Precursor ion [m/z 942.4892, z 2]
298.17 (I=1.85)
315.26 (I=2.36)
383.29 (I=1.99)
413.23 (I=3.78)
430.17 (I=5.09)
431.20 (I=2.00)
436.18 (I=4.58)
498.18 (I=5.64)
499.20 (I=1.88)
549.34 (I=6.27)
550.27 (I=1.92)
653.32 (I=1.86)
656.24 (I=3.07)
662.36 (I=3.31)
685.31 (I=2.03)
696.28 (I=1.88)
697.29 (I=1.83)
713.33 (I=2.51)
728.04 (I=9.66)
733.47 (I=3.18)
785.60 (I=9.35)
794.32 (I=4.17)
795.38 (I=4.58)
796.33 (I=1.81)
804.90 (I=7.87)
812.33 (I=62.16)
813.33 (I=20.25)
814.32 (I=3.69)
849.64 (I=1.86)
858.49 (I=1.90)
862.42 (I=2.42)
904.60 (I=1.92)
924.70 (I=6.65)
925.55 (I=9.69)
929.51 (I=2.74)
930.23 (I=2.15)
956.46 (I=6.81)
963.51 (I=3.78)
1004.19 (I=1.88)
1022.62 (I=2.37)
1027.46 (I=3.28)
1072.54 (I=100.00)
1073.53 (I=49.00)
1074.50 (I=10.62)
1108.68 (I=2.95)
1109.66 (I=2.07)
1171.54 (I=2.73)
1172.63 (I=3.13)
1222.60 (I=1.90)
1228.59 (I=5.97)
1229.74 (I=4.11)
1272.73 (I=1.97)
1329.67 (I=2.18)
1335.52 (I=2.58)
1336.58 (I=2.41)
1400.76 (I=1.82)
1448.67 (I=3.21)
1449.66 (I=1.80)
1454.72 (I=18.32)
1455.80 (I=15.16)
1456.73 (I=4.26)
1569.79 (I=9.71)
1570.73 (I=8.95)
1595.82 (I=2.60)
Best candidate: WQDPEGVPIEAIIFGGR
Estimated confidence: secure, 99%
Other candidates: none in contention
Mods: none
Monoisotopic mass: 1882.9577 Da
Error: +3.2 ppm
Precursor neutral mass: 1882.964 Da
Residues whose order the peaks leave open: W1-Q2, P4-E5, P8-I9, G15-R17
Fragment matches: 436.18: y4, 549.34: y5 +I, 662.36: y6 +I, 733.47: y7 +A, 862.42: y8 +E, 1072.54: y10 +PI, 1171.54: y11 +V, 1228.59: y12 +G, 1454.72: y14 +PE, 728.04: y14^2, 1569.79: y15 +D, 785.60: y15^2, 430.17: b3 +WQD, 656.24: b5 +PE, 713.33: b6 +G, 812.33: b7 +V, 1222.60: b11, 1335.52: b12 +I, 1448.67: b13 +I, 1595.82: b14 +F, 413.23: b3-NH3, 794.32: b7-H2O, 795.38: b7-NH3, 685.31: a6, 431.20: b3 M+1, 550.27: y5 M+1, 796.33: b7-NH3 M+1, 813.33: b7 M+1, 1073.53: y10 M+1, 1229.74: y12 M+1, 1336.58: b12 M+1, 1449.66: b13 M+1, 1455.80: y14 M+1, 1570.73: y15 M+1

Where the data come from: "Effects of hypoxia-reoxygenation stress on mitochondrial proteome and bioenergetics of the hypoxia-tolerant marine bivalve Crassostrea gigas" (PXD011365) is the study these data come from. Origin (species): Magallana gigas. Enzymatic digestion was performed using trypsin. Low-resolution MS/MS; allow 0.5 m/z on fragment masses.